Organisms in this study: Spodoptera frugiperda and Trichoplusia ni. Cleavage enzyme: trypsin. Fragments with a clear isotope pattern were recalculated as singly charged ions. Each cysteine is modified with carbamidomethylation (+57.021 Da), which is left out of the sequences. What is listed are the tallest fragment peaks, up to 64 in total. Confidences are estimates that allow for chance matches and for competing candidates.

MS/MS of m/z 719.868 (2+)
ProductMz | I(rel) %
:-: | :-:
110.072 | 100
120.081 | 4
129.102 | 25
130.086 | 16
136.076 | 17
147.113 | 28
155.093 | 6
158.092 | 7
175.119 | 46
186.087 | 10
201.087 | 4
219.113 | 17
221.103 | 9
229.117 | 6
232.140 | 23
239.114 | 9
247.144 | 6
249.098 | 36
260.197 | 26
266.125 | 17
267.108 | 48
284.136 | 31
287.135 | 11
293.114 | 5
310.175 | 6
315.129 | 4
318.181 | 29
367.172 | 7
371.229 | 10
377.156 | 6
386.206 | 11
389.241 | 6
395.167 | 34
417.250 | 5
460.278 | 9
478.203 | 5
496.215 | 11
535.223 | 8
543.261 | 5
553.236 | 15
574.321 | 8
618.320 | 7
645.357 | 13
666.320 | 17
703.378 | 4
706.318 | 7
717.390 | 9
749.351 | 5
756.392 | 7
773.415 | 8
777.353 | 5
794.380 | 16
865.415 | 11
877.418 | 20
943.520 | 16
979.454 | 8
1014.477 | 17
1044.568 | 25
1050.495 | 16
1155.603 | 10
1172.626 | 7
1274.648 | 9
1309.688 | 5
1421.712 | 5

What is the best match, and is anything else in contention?
[Acetyl]-SHQTGIQANAELK [99%]

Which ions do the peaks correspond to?
y1 +K = 147.113, y2 +L = 260.197, y3 +E = 389.241, y4 +A = 460.278, y5 +N = 574.321, y6 +A = 645.357, y7 +Q = 773.415, y9 +GI = 943.520, y10 +T = 1044.568, y11 +Q = 1172.626, y12 +H = 1309.688, b2 +[Acetyl]-SH = 267.108, b3 +Q = 395.167, b4 +T = 496.215, b5 +G = 553.236, b6 +I = 666.320, b7 +Q = 794.380, b8 +A = 865.415, b9 +N = 979.454, b10 +A = 1050.495, y1-H2O = 129.102, y1-NH3 = 130.086, y3-H2O = 371.229, y7-NH3 = 756.392, y11-NH3 = 1155.603, b2-H2O = 249.098, b3-H2O = 377.156, b4-H2O = 478.203, b5-H2O = 535.223, b7-NH3 = 777.353, a2 = 239.114, a3 = 367.172, int(AN-CO) = 158.092, int(AN) = 186.087, int(AE) = 201.087, int(HQ) = 266.125, int(QTG) = 287.135, int(NAE) = 315.129, immonium H = 110.072

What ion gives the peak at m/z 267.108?
The identity of the m/z 267.108 peak is b2: the first 2 residues (SH), charge 1+.

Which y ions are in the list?
y1, y2, y3, y4, y5, y6, y7, y9, y10, y11 and y12.

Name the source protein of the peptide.
Twinfilin (SFRICE_009122, A0A2H1V2A1, Spodoptera frugiperda), residues 2 to 14; it is shared, with other genes numbering 2.